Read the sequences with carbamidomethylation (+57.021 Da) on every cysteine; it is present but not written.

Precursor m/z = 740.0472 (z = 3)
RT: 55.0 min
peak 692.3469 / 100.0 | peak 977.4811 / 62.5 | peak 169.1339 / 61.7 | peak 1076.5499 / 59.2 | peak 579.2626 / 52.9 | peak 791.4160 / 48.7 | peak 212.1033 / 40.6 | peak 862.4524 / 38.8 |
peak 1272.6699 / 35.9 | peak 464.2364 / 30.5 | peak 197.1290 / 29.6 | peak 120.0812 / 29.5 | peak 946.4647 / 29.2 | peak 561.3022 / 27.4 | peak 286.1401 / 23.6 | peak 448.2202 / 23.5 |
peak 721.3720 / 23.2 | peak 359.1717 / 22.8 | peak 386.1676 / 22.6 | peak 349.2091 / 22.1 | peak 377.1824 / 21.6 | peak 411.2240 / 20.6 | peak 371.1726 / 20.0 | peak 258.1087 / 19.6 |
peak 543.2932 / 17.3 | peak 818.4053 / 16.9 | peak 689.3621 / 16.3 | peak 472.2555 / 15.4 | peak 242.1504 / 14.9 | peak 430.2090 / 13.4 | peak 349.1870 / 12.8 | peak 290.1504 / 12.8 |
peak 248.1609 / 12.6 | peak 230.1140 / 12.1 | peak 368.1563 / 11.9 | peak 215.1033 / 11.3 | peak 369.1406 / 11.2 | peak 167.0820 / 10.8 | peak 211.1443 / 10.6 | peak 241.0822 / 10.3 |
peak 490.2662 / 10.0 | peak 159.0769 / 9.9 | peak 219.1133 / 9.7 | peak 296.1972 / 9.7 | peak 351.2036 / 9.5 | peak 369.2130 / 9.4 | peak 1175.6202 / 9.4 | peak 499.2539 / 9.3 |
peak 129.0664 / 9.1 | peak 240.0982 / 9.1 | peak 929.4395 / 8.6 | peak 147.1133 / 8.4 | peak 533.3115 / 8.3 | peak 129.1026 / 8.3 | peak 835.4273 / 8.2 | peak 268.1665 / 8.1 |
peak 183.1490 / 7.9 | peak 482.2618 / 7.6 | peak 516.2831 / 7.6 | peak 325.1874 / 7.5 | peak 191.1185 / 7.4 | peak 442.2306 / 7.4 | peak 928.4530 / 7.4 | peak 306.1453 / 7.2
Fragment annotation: {"y1+ +K": 147.1133, "y2+ +T": 248.1609, "y3+ +T": 349.2091, "y4+ +D": 464.2364, "y5+ +D": 579.2626, "y6+ +I": 692.3469, "y7+ +V": 791.4160, "y8+ +A": 862.4524, "y9+ +N[Deamidated]": 977.4811, "y10+ +V": 1076.5499, "y11+ +V": 1175.6202, "y12+ +P": 1272.6699, "b2+ +AS": 159.0769, "b3+ +A": 230.1140, "b4+ +F": 377.1824, "b5+ +A": 448.2202, "b6+ +L": 561.3022, "b7+ +Q": 689.3621, "b8+ +E": 818.4053, "b9+ +Q": 946.4647, "y1-H2O+": 129.1026, "b3-H2O+": 212.1033, "b4-H2O+": 359.1717, "b5-H2O+": 430.2090, "b6-H2O+": 543.2932, "b9-H2O+": 928.4530, "b9-NH3+": 929.4395, "a4+": 349.1870, "a6+": 533.3115, "PV-CO internal": 169.1339, "AF-CO internal": 191.1185, "PV internal": 197.1290, "VN[Deamidated] internal": 215.1033, "AF internal": 219.1133, "QE-H2O internal": 240.0982, "LQ internal": 242.1504, "QE internal": 258.1087, "VN[Deamidated]A internal": 286.1401, "AFA internal": 290.1504, "PVV internal": 296.1972, "SAF internal": 306.1453, "QPV internal": 325.1874, "QEQ-H2O internal": 368.1563, "QEQ internal": 386.1676, "PVVN[Deamidated] internal": 411.2240, "ALQE internal": 442.2306, "PVVN[Deamidated]A internal": 482.2618, "LQEQ internal": 499.2539, "Imm-F": 120.0812}
Top hit: ASAFALQEQPVVN[Deamidated]AVIDDTTK
Reliability: 0.99
Mods: deamidation on N13
Chemical formula: C97H156N24O35
Theoretical neutral mass: 2217.1165 Da
Error: +1.5 ppm
Matched intensity: 87%
Backbone bonds with an ion: 19 of 20
Source protein: Dihydrolipoyllysine-residue succinyltransferase component of 2-oxoglutarate dehydrogenase complex, mitochondrial (DLST, P36957)
Taxon: Homo sapiens
Neutral mass: 2217.120 Da

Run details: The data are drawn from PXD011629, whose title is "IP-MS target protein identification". Recorded for this sample: material: SDS-PAGE gel band of immunoprecipitate; treatment: immunoprecipitation with monoclonal antibody; extract: antibody pull-down, in-gel digest. The peptides come from proteins digested with trypsin. Fragmented using HCD.